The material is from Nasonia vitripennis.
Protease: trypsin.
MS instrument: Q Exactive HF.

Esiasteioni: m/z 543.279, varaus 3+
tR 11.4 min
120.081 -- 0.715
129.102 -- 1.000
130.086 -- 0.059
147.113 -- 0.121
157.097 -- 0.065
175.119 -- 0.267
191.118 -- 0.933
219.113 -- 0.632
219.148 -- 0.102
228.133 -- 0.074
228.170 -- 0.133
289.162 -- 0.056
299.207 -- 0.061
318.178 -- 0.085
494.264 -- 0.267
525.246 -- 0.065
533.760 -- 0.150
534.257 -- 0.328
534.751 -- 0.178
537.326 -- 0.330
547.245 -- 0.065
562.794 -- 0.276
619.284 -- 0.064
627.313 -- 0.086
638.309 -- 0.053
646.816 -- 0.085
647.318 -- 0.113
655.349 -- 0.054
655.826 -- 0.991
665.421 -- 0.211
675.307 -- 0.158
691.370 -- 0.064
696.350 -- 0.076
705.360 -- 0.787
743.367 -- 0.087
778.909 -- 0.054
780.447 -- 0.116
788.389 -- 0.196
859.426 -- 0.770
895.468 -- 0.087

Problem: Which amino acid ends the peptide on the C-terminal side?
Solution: Arginine [R].

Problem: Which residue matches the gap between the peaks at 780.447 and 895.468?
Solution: Gap of 115.021 observed, consistent with residue mass 115.027 for aspartate (D).

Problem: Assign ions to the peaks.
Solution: 175.119: y1 | 537.326: y4 | 665.421: y5 | 780.447: y6 | 895.468: y7 | 562.794: y9++ | 627.313: y10++ | 655.826: y11++ | 705.360: y12++ | 219.113: b2 | 318.178: b3 | 646.816: y11-H2O++ | 647.318: y11-NH3++ | 696.350: y12-H2O++ | 191.118: a2 | 129.102: VG-CO internal | 157.097: VG internal | 120.081: Imm-F

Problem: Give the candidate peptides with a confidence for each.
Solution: AFVGETQDDKPHKR, 0.99
Likely interfering peptide: VKALQEENR, charge 2, m/z 543.80; its peaks: 228.170: b2 | 289.162: y2 | 299.207: b3 | 547.245: y4 | 675.307: y5 | 788.389: y6 | 859.426: y7